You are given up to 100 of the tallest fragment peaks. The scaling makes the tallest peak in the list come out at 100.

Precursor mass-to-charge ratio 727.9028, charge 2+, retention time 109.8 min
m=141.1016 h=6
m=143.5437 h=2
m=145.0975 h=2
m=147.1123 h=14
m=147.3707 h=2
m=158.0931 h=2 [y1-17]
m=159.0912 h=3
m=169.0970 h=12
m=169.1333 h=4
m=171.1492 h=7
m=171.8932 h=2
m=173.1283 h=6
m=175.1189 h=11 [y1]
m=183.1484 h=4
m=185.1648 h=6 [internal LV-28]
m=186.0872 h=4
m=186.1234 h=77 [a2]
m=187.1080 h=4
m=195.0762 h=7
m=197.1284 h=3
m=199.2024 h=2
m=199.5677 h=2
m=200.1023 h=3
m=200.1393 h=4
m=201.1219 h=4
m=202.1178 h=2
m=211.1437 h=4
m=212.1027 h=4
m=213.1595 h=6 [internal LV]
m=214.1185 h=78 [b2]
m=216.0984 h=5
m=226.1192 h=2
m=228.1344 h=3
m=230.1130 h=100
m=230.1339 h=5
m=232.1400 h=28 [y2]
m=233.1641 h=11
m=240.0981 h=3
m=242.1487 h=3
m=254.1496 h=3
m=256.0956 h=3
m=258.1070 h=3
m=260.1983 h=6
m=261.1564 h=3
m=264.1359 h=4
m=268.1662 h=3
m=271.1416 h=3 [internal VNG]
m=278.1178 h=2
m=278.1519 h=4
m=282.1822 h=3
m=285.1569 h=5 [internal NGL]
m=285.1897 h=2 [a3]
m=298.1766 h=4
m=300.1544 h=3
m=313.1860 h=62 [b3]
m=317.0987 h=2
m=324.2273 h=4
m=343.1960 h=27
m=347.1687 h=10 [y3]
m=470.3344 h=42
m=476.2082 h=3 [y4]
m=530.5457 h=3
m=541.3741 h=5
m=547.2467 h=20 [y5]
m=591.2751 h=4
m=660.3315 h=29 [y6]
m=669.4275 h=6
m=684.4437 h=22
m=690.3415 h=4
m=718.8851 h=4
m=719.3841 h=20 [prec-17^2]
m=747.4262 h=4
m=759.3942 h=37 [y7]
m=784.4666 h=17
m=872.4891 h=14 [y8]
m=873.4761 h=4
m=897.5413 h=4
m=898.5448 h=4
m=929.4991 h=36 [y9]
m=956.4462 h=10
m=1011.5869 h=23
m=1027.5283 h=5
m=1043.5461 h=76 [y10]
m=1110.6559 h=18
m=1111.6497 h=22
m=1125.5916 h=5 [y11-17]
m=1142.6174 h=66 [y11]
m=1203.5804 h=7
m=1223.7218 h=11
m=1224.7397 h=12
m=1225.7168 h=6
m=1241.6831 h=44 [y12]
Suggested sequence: NVVVNGLVLAEDGR - almost certain, 99%
PTMs: none; Molecular formula: C62H107N19O21; Matched intensity: 54%; Cleavages seen: 12 of 13; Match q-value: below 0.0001; Observed mass: 1453.791 Da; Order not fixed by the main ion series: N1-V2
Probably mixed in: TQIVNLDQAPLIK, charge 2, m/z 726.92; its peaks: 147.1123 y1 | 230.1130 b2 | 260.1983 y2 | 343.1960 b3 | 470.3344 y4 | 541.3741 y5 | 669.4275 y6 | 897.5413 y8 | 1011.5869 y9 | 1110.6559 y10

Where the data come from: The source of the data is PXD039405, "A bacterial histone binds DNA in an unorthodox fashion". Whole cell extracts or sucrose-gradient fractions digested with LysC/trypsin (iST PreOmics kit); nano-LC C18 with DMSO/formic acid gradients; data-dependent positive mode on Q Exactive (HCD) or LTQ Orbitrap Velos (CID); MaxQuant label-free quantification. Recorded for this sample: organism: Bdellovibrio bacteriovorus; material: cells; extract: whole cell extract; method: Q Exactive, HCD, 120 min gradient. The protein sample was treated with trypsin for digestion. The data were collected using HCD fragmentation.